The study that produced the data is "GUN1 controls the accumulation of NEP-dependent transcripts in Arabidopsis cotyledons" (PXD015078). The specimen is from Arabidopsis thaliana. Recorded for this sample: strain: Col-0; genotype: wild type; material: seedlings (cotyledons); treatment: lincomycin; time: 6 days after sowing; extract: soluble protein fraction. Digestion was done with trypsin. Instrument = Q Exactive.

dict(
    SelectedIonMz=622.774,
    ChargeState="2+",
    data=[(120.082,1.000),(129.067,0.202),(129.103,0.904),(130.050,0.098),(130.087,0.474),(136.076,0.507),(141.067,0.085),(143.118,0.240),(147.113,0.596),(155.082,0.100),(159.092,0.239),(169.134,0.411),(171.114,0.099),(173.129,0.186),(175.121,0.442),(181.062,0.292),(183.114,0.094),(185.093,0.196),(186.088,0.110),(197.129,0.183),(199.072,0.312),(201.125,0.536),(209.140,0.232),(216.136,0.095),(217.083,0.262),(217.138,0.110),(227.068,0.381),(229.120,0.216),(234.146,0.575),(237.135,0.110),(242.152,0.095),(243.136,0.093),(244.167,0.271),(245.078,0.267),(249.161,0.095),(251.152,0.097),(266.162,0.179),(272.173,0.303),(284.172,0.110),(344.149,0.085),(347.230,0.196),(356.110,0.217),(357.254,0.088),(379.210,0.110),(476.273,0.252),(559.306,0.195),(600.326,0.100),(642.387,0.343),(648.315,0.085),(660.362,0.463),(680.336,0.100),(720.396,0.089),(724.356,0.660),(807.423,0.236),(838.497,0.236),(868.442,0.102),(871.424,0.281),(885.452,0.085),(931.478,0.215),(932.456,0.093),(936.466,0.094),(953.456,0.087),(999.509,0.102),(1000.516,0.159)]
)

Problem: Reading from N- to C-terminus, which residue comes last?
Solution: Lysine, K.

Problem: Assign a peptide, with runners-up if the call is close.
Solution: EDEFTM[+15.9949]ELSK - almost certain

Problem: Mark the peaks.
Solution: y1 147.113; y2 234.146; y3 347.230; y4 476.273; y6 724.356; y7 871.424; b2 245.078; y1-H2O 129.103; y1-NH3 130.087; y2-H2O 216.136; y6-CH4SO 660.362; y7-CH4SO 807.423; y8-CH4SO 936.466; b2-H2O 227.068; b3-H2O 356.110; a2 217.083; imm(F) 120.082

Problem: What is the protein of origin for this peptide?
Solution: Ubiquitin C-terminal hydrolase 13 (UBP13, Q84WU2), residues 813 to 822; it is shared, with other genes numbering 3.